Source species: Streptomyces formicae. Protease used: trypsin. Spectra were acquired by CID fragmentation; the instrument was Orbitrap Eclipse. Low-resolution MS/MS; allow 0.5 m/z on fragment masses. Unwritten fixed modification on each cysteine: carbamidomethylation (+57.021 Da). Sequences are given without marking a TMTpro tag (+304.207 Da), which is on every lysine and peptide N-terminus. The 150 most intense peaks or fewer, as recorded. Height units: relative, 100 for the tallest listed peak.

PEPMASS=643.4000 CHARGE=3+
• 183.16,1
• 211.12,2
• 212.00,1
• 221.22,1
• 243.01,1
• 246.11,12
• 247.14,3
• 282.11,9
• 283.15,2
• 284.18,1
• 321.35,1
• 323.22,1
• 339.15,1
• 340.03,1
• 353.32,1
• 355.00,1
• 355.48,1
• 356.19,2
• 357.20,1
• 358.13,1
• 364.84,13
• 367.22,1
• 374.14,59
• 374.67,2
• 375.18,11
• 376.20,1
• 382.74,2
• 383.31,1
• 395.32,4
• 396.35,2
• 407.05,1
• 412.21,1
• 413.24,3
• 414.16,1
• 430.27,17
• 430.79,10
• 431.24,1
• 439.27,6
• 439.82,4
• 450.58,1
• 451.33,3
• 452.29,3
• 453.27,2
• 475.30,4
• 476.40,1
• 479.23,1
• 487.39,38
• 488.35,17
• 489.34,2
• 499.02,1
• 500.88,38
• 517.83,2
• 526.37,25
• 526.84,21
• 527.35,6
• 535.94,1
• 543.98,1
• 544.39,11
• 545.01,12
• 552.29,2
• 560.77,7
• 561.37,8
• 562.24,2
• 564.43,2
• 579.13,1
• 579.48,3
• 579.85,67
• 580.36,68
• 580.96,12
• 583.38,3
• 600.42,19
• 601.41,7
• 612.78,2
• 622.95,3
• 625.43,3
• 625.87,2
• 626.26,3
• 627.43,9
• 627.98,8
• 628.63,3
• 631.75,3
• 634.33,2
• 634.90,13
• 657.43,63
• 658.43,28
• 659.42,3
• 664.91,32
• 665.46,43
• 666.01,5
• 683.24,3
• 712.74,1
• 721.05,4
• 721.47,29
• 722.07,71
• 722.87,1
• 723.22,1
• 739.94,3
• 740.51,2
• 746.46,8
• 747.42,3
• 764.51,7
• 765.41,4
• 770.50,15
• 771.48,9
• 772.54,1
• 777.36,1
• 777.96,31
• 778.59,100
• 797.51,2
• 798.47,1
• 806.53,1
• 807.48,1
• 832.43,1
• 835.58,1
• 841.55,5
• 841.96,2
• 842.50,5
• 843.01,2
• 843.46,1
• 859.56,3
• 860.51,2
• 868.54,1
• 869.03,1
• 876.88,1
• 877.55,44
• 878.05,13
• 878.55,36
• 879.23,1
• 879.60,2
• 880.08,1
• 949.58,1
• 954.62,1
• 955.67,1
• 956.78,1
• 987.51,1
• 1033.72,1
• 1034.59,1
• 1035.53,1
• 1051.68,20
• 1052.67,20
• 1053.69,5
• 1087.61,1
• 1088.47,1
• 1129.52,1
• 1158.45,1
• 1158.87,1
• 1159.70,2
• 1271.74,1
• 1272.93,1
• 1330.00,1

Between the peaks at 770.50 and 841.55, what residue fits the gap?
Peak-to-peak difference 71.05; matches alanine (A), residue mass 71.04.

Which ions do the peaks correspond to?
y2 at 246.11; y3 at 374.14; y4 at 487.39; y5 at 600.42; y6 at 657.43; y7 at 770.50; y8 at 841.55; y10 at 1051.68; y10²⁺ at 526.37; b2 at 475.30; b5 at 764.51; b9²⁺ at 579.85; b11²⁺ at 664.91; b12²⁺ at 721.47; b13²⁺ at 777.96; y3-H2O at 356.19; b5-H2O at 746.46; b6-H2O at 859.56; b10-H2O²⁺ at 627.43; b3-H2O or b8²⁺ at 544.39; b6 or b15²⁺ at 877.55; b2 isotope at 476.40; y5 isotope at 601.41; y6 isotope at 658.43; b5-H2O isotope at 747.42; b5 isotope at 765.41; y7 isotope at 771.48; b6-H2O isotope at 860.51

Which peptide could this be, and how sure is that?
GLSTTLPLALGLLQAR
Conf.: 99%
Other candidates: none close

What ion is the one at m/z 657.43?
m/z 657.43 is labelled y6, which refers to the last 6 residues (GLLQAR), charge 1+.